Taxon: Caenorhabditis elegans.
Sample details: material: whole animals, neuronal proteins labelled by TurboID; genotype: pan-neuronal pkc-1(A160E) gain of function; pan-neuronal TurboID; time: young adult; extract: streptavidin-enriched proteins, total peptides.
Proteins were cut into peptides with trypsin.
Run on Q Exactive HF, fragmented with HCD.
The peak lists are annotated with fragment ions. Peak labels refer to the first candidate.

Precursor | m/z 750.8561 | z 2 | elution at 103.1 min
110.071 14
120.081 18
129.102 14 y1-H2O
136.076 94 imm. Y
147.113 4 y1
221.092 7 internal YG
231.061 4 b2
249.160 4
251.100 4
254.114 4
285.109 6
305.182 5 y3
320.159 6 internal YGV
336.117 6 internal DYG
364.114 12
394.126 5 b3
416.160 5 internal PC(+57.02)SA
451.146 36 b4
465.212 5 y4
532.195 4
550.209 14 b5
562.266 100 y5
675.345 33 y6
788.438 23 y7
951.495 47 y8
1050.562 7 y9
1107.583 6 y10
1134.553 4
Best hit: DDYGVYILPC(+57.02)SAK (99%)
Modified residues: carbamidomethylation on C10
Elemental formula: C67H101N15O22S
Calculated monoisotopic mass: 1499.6966 Da
Bond coverage: 10 of 12
Order taken from the database: S11-A12